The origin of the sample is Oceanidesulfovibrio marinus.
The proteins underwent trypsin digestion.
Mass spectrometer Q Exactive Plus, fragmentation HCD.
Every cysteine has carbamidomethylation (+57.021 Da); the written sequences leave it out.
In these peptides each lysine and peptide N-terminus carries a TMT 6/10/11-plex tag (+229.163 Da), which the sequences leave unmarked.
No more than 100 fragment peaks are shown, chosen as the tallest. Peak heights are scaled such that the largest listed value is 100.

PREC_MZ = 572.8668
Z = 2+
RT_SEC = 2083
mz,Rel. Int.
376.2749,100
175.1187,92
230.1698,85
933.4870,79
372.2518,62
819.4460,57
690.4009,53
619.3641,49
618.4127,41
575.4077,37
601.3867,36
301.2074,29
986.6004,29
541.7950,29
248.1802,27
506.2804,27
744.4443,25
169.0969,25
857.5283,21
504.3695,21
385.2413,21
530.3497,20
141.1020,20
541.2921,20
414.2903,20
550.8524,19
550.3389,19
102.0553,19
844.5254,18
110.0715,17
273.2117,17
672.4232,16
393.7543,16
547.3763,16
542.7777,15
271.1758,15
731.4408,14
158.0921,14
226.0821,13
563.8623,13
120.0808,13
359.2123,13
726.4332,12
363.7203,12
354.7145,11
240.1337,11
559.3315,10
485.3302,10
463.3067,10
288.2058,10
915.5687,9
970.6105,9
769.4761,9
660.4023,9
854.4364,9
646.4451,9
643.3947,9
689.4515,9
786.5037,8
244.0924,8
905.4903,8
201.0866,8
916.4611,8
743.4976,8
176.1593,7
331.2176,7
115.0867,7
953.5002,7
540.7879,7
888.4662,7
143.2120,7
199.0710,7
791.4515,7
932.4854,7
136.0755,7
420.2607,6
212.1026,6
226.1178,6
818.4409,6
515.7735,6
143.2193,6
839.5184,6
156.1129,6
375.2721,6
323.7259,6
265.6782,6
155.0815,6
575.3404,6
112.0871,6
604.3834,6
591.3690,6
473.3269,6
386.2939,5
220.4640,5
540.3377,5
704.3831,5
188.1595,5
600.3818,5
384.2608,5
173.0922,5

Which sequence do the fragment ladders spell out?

Since the precursor at m/z 572.8668 has charge 2+, its neutral mass is 1143.719 Da.

We read the y series from the C-terminus, starting from water plus a proton (19.018):
y1 175.1187: +156.1009 = R
y2 288.2058: +113.0871 = L/I
y? 660.4023: +372.1965 = unidentified residues
y? 731.4408: +71.0385 = A
y? 844.5254: +113.0846 = L/I
From the final y ion to the full peptide (MH+): 300.20 = A with the terminal +229.16

Stepping through the b ions from the N-terminus, beginning from a proton (1.007):
b1 301.2074: +300.2001 = A with the terminal +229.16
b2 414.2903: +113.0829 = L/I
b3 485.3302: +71.0399 = A
b5 643.3947: +158.0645 = a gap, perhaps A + S, or G + T
b6 744.4443: +101.0496 = T
b7 857.5283: +113.0840 = L/I
b8 970.6105: +113.0822 = L/I
Beyond the last b ion, up to the whole peptide (MH+, less water): 156.11 = R

These singly charged ions give only part of the sequence: ALA[158.0645 Da]TLLR. L stands for leucine or isoleucine, which have the same mass.

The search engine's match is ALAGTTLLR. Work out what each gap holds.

GT accounts for the 158.0645 gap (calc. 158.069).
Peptide mass: 1143.718 Da (calculated).

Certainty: 99%
Fragment matches: Imm-R-17 at 112.0871, y1-17 at 158.0921, y1 at 175.1187, tag ion at 230.1698, y2-17 at 271.1758, a1 at 273.2117, y2 at 288.2058, b1 at 301.2074, y3-17 at 384.2608, a2 at 386.2939, b2 at 414.2903, b3 at 485.3302, parent-18(2+) at 563.8623, b5 at 643.3947, y6 at 660.4023, b6-18 at 726.4332, y7 at 731.4408, b6 at 744.4443, b7-18 at 839.5184, y8 at 844.5254, b7 at 857.5283, b8 at 970.6105